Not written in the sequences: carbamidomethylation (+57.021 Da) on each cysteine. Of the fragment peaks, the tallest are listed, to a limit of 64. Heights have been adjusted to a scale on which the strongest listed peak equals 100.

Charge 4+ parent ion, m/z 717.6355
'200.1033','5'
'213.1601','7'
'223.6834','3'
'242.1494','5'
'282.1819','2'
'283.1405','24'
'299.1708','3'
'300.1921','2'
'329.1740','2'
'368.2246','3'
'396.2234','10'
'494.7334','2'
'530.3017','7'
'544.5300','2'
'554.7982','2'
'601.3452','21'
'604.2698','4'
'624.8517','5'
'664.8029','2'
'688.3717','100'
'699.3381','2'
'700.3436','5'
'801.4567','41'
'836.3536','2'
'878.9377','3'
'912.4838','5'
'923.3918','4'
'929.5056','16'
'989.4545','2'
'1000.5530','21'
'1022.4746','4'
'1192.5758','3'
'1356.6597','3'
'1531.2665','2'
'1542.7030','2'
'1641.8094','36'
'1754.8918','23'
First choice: VISVAKEHLQFCDNLLAQLSANQIR (90%)
Chemical formula: C125H207N37O38S
Calculated mass: 2866.5123 Da
Bond coverage: 10 of 24
Protein's organism: Nitrososphaera viennensis
Order not fixed by the main ion series: V1-I2, V4-N14, N22-R25
Labelled peaks:
m/z 200.1033: int(AQ)
m/z 213.1601: b2
m/z 242.1494: int(LQ)
m/z 282.1819: b3-H2O
m/z 300.1921: b3
m/z 530.3017: y4
m/z 601.3452: y5
m/z 688.3717: y6
m/z 801.4567: y7
m/z 912.4838: y8-NH3
m/z 929.5056: y8
m/z 1000.5530: y9
m/z 1641.8094: b14
m/z 1754.8918: b15

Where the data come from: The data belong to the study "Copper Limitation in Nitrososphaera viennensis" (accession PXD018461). The sample material stems from Nitrososphaera viennensis EN76. Sample conditions: strain: EN76; material: cells; treatment: copper limitation (TETA chelator); time: 13 days; extract: TRIzol protein extract. The protease used was trypsin. Instrument | Q Exactive Plus. Where isotope peaks gave a fragment's charge, it was converted to its singly charged m/z.